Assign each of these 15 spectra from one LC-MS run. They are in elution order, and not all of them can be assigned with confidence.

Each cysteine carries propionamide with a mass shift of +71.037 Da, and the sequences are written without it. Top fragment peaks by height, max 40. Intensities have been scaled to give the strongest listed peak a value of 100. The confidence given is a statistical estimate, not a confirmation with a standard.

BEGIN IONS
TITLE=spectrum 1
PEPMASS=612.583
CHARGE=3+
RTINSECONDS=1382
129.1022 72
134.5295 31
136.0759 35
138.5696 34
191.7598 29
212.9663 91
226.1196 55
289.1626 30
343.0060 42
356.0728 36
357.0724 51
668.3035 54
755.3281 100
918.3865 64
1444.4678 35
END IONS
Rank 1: DKM(ox)MN(deam)GSHYSYSENR
Posterior probability: 0.80
Fragment ions:
289.16 y2
668.30 y5
755.33 y6
918.39 y7
226.12 b2-H2O
136.08 immonium Y

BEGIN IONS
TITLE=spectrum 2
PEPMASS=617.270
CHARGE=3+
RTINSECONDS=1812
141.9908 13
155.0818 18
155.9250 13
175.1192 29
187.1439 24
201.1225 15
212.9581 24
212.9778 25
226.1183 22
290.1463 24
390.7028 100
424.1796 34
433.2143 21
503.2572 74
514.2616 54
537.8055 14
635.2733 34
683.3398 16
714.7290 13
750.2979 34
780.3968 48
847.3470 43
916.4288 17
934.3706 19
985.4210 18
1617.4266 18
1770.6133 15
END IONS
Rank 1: LTGSDHSFASPDSDSNGR
Posterior probability: 0.90
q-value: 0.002
Species: Bos taurus
Peptide ends: one end was not made by the enzyme
Order not fixed by the main ion series: L1-A9, S13-D14, S15-G17
Fragment ions:
175.12 y1
433.21 y4
635.27 y6
750.30 y7
847.35 y8
424.18 y8++
934.37 y9
916.43 b9
985.42 b10-H2O
187.14 a2

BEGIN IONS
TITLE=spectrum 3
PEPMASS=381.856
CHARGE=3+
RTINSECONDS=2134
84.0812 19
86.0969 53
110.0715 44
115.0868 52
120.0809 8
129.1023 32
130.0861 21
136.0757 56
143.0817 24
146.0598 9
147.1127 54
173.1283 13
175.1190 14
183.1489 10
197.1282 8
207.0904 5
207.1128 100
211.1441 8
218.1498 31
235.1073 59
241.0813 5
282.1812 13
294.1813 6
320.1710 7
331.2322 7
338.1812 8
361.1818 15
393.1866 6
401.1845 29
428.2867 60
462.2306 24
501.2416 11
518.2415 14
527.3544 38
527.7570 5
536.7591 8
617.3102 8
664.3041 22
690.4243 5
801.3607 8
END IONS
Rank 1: AASLHW(ox)TGER
Posterior probability: 0.75
Fragment ions:
175.12 y1
361.18 y3
462.23 y4
664.30 y5
801.36 y6
401.18 y6++
501.24 y8++
536.76 y9++
143.08 b2
527.76 y9-H2O++
115.09 a2
320.17 internal-SLH-H2O
338.18 internal-SLH
86.10 immonium L/I
110.07 immonium H

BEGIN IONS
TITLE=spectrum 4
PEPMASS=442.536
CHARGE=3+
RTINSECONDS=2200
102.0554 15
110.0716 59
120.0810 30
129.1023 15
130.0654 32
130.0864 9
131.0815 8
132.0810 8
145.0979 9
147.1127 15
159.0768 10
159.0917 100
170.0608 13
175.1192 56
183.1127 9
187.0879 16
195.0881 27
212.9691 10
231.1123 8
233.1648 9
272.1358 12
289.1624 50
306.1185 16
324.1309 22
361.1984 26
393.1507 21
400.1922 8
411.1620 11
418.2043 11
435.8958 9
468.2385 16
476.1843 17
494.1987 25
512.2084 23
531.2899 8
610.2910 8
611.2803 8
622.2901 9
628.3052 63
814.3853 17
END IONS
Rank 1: HGESTWN(-nh3)LENR
Posterior probability: 0.75
Fragment ions:
175.12 y1
289.16 y2
418.20 y3
531.29 y4
628.31 y5
814.39 y6
195.09 b2
324.13 b3
411.16 b4
512.21 b5
272.14 y2-NH3
400.19 y3-H2O
610.29 y5-H2O
611.28 y5-NH3
306.12 b3-H2O
393.15 b4-H2O
494.20 b5-H2O
102.06 immonium E
110.07 immonium H
159.09 immonium W

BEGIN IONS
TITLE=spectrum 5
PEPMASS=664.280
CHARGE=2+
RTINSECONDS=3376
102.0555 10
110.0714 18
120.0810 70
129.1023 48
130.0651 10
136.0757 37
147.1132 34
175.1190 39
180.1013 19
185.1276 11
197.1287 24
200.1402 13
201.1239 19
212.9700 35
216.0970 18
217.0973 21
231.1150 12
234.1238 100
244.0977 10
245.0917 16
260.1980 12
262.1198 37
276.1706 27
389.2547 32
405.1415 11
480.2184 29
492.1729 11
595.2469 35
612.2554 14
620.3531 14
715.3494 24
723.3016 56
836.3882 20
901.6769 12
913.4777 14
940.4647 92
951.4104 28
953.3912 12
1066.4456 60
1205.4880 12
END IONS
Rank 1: NFDDIQDSW(diox)R
Posterior probability: 0.90
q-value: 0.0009
Species: Bos taurus
Order not fixed by the main ion series: N1-F2, S8-W9
Fragment ions:
175.12 y1
480.22 y3
595.25 y4
723.30 y5
836.39 y6
951.41 y7
1066.45 y8
262.12 b2
492.17 b4
245.09 b2-NH3
234.12 a2
120.08 immonium F

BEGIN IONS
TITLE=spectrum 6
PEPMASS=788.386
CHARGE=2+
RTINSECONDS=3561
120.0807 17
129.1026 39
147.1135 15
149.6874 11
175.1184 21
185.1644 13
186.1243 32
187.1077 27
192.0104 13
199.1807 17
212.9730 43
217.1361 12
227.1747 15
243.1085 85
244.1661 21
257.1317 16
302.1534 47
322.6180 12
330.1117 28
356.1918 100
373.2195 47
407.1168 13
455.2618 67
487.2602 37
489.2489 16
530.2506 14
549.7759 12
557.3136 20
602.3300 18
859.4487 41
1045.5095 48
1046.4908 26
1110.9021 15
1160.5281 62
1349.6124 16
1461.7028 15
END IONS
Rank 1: IGMIDGECVVNPTR selected as M+1
Posterior probability: 0.99
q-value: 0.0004
Species: Bos taurus
Order not fixed by the main ion series: G2-M3, G6-E7, C8-V10, P12-T13
Fragment ions:
175.12 y1
373.22 y3
487.26 y4
859.45 y7
1045.51 y9
1160.53 y10
1461.70 y13
302.15 b3
356.19 y3-NH3

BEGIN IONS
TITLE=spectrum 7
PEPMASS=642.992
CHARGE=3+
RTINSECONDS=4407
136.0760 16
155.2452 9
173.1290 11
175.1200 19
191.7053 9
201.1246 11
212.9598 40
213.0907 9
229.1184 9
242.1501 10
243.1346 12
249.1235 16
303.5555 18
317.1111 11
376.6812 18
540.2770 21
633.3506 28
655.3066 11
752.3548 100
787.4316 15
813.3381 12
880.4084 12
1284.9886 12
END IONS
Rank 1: VTNYILDNLQPDTTYR selected as M+1
Posterior probability: 0.90
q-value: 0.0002
Species: Bos taurus
Order not fixed by the main ion series: V1-T2, N3-L9, T13-Y15
Fragment ions:
175.12 y1
540.28 y4
655.31 y5
752.35 y6
376.68 y6++
880.41 y7
201.12 b2
173.13 a2
229.12 internal-LD
242.15 internal-LQ
136.08 immonium Y

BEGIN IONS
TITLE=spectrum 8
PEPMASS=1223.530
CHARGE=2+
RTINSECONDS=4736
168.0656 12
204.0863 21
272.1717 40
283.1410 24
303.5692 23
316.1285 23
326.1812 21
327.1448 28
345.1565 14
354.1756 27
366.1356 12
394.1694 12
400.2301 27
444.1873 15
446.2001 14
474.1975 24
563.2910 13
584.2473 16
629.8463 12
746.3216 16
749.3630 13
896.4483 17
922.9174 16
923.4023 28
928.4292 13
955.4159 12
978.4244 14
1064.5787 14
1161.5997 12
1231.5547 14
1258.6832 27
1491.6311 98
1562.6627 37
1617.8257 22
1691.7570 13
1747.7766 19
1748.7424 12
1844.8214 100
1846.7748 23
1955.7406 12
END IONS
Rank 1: GTWEQPGGAAPM(diox)GYDFWYQPR
Posterior probability: 0.90
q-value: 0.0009
Species: Bos taurus
Order not fixed by the main ion series: G1-W3, G7-A9, P11-M12, G13-D15, P20-R21
Fragment ions:
272.17 y2
400.23 y3
563.29 y4
749.36 y5
896.45 y6
1231.55 y9
1491.63 y11
746.32 y11++
1562.66 y12
1747.78 y15
1844.82 y16
922.92 y16++
345.16 b3
474.20 b4
955.42 b10
978.42 y17-NH3++
327.14 b3-H2O
584.25 b5-H2O
446.20 a4
283.14 internal-QPG
316.13 internal-WE
354.18 internal-PGGAA
444.19 internal-WEQ

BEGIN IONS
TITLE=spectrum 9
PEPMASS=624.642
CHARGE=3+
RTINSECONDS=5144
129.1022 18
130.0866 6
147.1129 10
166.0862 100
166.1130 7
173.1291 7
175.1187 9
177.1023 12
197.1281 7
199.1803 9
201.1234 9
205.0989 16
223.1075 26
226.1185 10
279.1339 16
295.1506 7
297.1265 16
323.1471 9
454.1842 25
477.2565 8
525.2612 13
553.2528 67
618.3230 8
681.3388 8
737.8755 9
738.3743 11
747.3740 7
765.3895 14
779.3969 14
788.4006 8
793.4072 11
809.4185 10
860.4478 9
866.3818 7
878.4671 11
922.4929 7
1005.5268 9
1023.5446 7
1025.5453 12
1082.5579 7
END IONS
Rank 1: GAGHMVPTDKPQAALTMF
Posterior probability: 0.90
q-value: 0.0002
Peptide ends: one end was not made by the enzyme
Order not fixed by the main ion series: G1-H4, P7-D9, K10-A14
Fragment ions:
166.09 y1
297.13 y2
323.15 b4
454.18 b5
553.25 b6
866.38 b9
681.34 b14++
737.88 b15++
788.40 b16++
779.40 b16-H2O++
295.15 a4
525.26 a6
197.13 internal-VP
226.12 internal-PQ
738.37 b15++ 13C

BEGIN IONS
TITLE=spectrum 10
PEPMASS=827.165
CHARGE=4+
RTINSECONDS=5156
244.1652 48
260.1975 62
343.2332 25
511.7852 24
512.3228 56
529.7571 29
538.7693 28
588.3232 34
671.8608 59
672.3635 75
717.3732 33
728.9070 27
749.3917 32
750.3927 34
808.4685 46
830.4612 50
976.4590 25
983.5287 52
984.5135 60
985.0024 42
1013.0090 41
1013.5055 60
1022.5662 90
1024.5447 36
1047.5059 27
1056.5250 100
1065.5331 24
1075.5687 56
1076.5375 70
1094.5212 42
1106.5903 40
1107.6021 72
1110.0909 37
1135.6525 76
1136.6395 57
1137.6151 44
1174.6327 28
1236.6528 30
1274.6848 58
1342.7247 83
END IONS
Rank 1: KAPGFGGFGSSTVSGGSTTSM(ox)ITETIIETDKPK selected as M+1
Posterior probability: 0.90
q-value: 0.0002
Species: Bos taurus
Order not fixed by the main ion series: K1-T12, G15-I22, T23-I26, E28-K31, P32-K33
Fragment ions:
244.17 y2
717.37 y6
830.46 y7
1274.68 y11
1013.01 y19++
1056.53 y20++
1094.52 b12
1047.51 y20-H2O++
976.46 b11-NH3
538.77 b12-H2O++
1013.51 y19++ 13C

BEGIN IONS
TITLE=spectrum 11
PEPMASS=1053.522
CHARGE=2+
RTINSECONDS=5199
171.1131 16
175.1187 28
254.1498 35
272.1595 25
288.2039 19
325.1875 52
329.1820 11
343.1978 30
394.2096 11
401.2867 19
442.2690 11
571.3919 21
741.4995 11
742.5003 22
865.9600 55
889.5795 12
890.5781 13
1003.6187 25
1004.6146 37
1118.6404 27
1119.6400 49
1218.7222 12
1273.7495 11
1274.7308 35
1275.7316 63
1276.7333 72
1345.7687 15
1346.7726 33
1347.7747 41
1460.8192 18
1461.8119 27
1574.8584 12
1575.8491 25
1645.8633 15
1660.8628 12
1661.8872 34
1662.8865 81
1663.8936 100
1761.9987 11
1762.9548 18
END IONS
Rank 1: ECAPPAQELGGLFQAFVEK selected as M+1
Posterior probability: 0.50
Next best: AEPHPVYASRSEPPASTGPR, probability 0.05
Fragment ions under the best match:
865.96 y16++

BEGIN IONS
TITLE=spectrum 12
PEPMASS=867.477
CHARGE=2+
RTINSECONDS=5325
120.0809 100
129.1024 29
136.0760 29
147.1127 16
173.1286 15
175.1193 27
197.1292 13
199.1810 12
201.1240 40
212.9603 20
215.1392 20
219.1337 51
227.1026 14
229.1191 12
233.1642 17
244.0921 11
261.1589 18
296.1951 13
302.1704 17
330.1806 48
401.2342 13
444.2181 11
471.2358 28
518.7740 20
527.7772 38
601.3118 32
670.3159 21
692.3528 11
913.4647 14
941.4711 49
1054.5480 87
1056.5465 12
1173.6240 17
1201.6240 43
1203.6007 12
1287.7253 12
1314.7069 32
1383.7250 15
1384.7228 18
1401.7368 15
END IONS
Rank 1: ATRDPETGLLFLSLTV selected as M+1
Posterior probability: 0.99
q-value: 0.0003
Species: Bos taurus
Order not fixed by the main ion series: A1-D4, P5-E6, T7-L9, T15-V16
Fragment ions:
219.13 y2
444.22 b4
670.32 b6
941.47 b9
471.24 b9++
1054.55 b10
527.78 b10++
1201.62 b11
601.31 b11++
1314.71 b12
1401.74 b13
201.12 y2-H2O
401.23 y4-H2O
518.77 b10-H2O++
1383.73 b13-H2O
1384.72 b13-NH3
1173.62 a11
197.13 internal-LT-H2O
215.14 internal-LT
227.10 internal-PE
233.16 internal-LF-CO
261.16 internal-LF
302.17 internal-SLT
120.08 immonium F

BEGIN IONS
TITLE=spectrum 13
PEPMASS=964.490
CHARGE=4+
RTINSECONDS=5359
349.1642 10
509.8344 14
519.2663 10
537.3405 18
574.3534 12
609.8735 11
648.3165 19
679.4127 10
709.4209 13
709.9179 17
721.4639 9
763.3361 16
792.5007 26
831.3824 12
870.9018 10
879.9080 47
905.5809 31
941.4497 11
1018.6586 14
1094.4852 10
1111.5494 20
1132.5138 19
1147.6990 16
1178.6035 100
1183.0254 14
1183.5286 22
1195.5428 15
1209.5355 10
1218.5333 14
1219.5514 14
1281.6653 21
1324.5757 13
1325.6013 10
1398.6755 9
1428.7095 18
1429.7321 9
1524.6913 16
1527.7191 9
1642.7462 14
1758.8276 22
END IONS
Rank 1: LLGPGVALALLEAQAATGTMTDPHSLETMSLDEAVCR selected as M+2
Posterior probability: 0.98
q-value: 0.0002
Species: Bos taurus
Order not fixed by the main ion series: L1-V6, A7-L8, A13-A15, G18-D22, S25-L26, M29-L31, A34-V35, C36-R37
Fragment ions:
349.16 y2
519.27 y4
648.32 y5
763.34 y6
1094.49 y9
1195.54 y10
1324.58 y11
1524.69 y13
831.38 y14++
1758.83 y15
879.91 y15++
1132.51 y20++
1183.03 y21++
1218.53 y22++
537.34 b6
721.46 b8
792.50 b9
905.58 b10
1018.66 b11
1147.70 b12
870.90 y15-H2O++
1209.54 y22-H2O++
1183.53 y21++ 13C

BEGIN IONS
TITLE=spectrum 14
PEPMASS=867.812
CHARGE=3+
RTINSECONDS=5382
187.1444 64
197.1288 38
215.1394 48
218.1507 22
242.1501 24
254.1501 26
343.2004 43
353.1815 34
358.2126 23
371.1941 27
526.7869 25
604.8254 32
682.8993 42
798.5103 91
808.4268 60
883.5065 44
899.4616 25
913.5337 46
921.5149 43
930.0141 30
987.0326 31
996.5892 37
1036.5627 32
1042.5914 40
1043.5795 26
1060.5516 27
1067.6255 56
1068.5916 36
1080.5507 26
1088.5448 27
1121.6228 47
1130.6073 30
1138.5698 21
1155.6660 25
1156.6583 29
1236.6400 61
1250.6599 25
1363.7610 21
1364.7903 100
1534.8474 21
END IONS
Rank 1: VGPVLSVSHGM(ox)GVPSIAIMLHELIK selected as M+1
Posterior probability: 0.80
Next best: VGPVLSVSH(ox)GMGVPSIAIMLHELIK selected as M+1, probability 0.05
Species: Bos taurus
Fragment ions under the best match:
187.14 y3++
883.51 y7
996.59 y8
1067.63 y9
1364.79 y12
682.90 y12++
254.15 b3
1080.55 b11
1236.64 b13
358.21 internal-IML

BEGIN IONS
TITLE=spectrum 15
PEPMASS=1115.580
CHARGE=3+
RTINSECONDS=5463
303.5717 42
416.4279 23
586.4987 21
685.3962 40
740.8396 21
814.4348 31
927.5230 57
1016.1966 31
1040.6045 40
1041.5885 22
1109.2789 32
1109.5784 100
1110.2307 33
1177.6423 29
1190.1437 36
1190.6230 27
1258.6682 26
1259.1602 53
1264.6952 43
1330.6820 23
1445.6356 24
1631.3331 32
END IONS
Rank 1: EGISQEALHTQMLTAVQEISHLIEPLASAAR selected as M+1
Posterior probability: 0.35
Next best: EGISQEALHTQMLTAVQ(deam)EISHLIEPLASAAR, probability 0.10; EGISQEALHTQ(deam)MLTAVQEISHLIEPLASAAR, probability 0.10
Fragment ions under the best match:
685.40 y7
814.43 y8
927.52 y9
1040.60 y10
1264.70 y12
1190.14 y22++
1258.67 y23++
1109.58 precursor-NH3+++
1259.16 y23++ 13C

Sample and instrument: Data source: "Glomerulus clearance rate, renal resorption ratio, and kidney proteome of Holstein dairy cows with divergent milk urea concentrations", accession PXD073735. Taxon: Bos taurus. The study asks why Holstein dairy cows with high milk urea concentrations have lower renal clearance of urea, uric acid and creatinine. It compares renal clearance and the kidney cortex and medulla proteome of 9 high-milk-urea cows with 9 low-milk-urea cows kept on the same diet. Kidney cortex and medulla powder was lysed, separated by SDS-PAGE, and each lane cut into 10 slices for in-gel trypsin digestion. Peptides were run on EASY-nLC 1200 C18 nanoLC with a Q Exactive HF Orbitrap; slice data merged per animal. Experimental condition: strain: German Holstein; material: kidney cortex and medulla; medium: total mixed ration, 15% crude protein. Digested with trypsin. Instrument for these spectra: Q Exactive HF.